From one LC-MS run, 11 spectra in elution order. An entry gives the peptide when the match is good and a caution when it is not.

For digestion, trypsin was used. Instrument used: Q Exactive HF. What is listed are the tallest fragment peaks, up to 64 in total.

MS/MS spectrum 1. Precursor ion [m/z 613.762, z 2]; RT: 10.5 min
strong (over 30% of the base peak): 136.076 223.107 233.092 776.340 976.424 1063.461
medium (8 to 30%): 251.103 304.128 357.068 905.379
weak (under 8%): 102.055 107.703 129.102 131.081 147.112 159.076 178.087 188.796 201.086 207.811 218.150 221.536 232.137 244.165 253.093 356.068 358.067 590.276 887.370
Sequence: YSAEGENED[+14.0157]AK
Match confidence: tentative, 60%
Lower-ranked matches: YSAEGENE[+14.0157]DAK (doubtful, 25%)
The site of the modification is ambiguous.
Annotated peaks for the first candidate:
102.06: imm E
129.10: y1-H2O
131.08: int(SA-CO)
136.08: imm Y
147.11: y1
159.08: int(SA)
201.09: int(AE)
218.15: y2
223.11: a2
233.09: b2-H2O
251.10: b2
304.13: b3-H2O
590.28: y5
776.34: y7
887.37: y8-H2O
905.38: y8
976.42: y9
1063.46: y10

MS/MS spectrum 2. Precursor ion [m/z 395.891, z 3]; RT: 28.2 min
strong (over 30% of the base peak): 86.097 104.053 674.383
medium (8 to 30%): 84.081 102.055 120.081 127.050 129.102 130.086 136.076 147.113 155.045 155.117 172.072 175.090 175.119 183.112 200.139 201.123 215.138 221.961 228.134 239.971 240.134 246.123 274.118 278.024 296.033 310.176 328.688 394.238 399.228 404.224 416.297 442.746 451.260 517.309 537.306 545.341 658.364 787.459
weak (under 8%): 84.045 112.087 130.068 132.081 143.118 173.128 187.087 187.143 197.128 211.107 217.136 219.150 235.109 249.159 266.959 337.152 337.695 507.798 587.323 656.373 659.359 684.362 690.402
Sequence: GNINIEEVR[+14.0157]K
Match confidence: fairly confident, 85%
Lower-ranked matches: none
Mods: methylation on R9 | Molecular formula: C50H88N16O17 | Backbone bonds with an ion: 7 of 9 | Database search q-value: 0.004
Annotated peaks:
84.05: imm E-H2O
84.08: imm K-NH3
86.10: imm L/I
102.06: imm E
129.10: y1-H2O
130.09: y1-NH3
147.11: y1
155.05: b2-NH3
172.07: b2
200.14: y3-NH3++
328.69: y5-H2O++
337.70: y5++
394.24: y6++
416.30: y3
442.75: y7-NH3++
451.26: y7++
507.80: y8++
545.34: y4
656.37: y5-H2O
674.38: y5
787.46: y6

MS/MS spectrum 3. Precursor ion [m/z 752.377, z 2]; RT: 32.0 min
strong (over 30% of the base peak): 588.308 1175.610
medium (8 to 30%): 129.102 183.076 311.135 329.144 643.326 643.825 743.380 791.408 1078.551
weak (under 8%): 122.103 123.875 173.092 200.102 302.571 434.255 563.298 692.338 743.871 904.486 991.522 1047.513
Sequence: not identified

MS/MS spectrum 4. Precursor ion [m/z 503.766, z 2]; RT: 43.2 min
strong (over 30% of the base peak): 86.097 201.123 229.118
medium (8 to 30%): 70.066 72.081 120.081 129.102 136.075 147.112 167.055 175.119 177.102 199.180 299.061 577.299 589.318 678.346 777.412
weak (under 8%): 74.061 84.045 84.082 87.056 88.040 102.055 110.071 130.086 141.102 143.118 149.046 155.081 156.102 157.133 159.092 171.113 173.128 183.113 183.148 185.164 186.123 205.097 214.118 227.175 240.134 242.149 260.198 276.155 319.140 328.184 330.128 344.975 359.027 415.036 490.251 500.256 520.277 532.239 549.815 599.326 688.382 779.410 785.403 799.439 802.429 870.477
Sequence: GFNVVDN[+0.9840]IK
Match confidence: leaning, 80%
Lower-ranked matches: none
Annotated peaks:
72.08: imm V
84.08: imm K-NH3
86.10: imm L/I
87.06: imm N
88.04: imm D
120.08: imm F
129.10: y1-H2O
130.09: y1-NH3
147.11: y1
177.10: a2
205.10: b2
260.20: y2
319.14: b3
330.13: int(VDN[+0.9840])
490.25: y4
500.26: b5-NH3
589.32: y5
688.38: y6
785.40: y7-NH3
802.43: y7

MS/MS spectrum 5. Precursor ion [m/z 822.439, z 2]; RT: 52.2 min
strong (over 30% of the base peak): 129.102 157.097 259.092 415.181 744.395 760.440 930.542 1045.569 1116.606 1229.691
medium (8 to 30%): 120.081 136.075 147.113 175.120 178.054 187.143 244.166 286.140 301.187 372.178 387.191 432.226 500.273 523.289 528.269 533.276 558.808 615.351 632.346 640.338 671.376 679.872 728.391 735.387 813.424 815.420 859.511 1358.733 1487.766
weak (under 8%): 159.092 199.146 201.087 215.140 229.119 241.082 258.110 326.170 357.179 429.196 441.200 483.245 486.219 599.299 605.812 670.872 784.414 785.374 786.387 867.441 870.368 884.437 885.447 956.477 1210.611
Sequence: not identified

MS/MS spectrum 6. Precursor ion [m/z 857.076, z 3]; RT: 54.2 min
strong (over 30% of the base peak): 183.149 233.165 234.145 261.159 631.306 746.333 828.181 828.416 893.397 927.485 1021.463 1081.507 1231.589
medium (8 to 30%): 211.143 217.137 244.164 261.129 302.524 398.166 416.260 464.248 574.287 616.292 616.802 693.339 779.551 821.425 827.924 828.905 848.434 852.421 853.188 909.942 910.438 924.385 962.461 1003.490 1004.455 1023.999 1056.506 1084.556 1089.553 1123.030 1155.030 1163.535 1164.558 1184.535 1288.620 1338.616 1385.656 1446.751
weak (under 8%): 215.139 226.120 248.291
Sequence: FLMEDLYRNPGPLQYDGPGADAK with an M+2 precursor
Match confidence: tentative, 50%
Lower-ranked matches: FLMEDLYRN[+0.9840]PGPLQYDGPGADAK with an M+1 precursor (tentative, 40%)
Deamidation and a 13C precursor both add about 1 Da.
Annotated peaks for the first candidate:
183.15: int(PL-CO)
211.14: int(PL)
226.12: int(PGA)
233.17: a2
261.16: b2
616.29: y12++
631.31: b10-H2O++
693.34: y14++
828.42: y16++
828.91: b14-H2O++
893.40: y9
909.94: y17++
910.44: b15-H2O++
1021.46: y10
1024.00: y19++
1164.56: b9-H2O
1231.59: y12
1288.62: y13
1385.66: y14

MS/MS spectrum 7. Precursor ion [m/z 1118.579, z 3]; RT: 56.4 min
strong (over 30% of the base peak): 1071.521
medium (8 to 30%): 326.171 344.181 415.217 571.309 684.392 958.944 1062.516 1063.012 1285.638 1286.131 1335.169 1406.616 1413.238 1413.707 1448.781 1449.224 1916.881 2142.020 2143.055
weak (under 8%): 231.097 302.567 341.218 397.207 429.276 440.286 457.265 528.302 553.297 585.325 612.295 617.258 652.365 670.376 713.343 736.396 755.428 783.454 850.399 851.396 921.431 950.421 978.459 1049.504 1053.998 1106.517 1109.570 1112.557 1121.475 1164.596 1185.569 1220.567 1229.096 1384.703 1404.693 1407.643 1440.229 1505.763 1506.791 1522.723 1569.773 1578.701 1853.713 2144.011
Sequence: ITEIAGVVLSLDPKPIQGDWNGAGAHTNYSTK with an M+1 precursor
Match confidence: confident, 99%
Lower-ranked matches: none
Mods: none | Molecular formula: C149H234N40O48 | Backbone bonds with an ion: 20 of 31 | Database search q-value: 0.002
Annotated peaks:
231.10: int(TE)
326.17: b3-H2O
341.22: int(IAGV)
344.18: b3
415.22: int(TEIA)
457.27: b4
528.30: b5
585.33: b6
612.30: y5
684.39: b7
713.34: y6
783.45: b8
850.40: y7
851.40: y7 M+1
921.43: y8
950.42: y18-NH3++
958.94: y18++
978.46: y9
1049.50: y10
1062.52: y20-H2O++
1063.01: y20-NH3++
1071.52: y20++
1106.52: y11
1112.56: p-NH3+++
1185.57: y22++
1220.57: y12
1229.10: y23++
1285.64: y24++
1286.13: y24++ M+1
1335.17: y25++
1384.70: y26++
1404.69: y27-NH3++
1413.24: y27++
1440.23: y28-NH3++
1569.77: y30++
1578.70: y15
1916.88: y18
2142.02: y20

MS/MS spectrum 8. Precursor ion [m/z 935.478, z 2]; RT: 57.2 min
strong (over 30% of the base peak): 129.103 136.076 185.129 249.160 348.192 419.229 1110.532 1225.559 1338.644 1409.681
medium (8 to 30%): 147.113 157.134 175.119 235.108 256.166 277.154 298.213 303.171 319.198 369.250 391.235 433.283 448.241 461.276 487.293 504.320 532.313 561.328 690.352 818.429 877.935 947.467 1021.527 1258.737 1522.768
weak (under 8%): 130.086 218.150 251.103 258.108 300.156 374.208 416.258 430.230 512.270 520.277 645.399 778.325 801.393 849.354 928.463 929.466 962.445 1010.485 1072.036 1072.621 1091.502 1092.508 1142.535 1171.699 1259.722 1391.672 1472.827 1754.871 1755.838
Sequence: none found

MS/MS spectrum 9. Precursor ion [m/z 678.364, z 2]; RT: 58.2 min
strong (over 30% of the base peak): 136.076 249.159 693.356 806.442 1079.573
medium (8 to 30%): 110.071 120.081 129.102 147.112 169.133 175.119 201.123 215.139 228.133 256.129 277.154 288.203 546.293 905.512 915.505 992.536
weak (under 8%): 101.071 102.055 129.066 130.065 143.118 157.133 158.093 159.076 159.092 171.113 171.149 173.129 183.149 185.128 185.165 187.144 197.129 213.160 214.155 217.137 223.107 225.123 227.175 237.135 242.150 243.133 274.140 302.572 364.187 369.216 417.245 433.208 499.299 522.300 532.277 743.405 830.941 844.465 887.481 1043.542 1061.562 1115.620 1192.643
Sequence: no confident match

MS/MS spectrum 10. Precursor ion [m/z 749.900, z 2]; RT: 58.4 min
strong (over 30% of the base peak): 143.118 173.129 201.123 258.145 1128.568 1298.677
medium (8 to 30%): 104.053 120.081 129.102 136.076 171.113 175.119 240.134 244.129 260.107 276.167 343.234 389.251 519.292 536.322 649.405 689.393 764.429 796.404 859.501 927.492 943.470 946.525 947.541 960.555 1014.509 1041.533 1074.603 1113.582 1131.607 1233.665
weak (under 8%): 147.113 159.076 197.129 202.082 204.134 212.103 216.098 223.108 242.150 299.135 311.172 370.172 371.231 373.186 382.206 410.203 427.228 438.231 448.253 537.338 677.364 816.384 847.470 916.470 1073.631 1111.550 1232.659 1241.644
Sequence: no peptide assigned

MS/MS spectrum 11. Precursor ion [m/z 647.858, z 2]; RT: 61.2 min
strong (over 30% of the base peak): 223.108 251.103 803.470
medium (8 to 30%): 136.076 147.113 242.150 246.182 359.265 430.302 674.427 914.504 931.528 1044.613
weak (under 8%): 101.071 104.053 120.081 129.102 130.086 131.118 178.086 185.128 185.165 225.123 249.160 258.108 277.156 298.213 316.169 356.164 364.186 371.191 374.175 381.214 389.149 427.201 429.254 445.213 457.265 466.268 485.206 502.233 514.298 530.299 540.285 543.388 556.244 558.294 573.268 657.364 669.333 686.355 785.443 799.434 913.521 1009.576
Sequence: not identified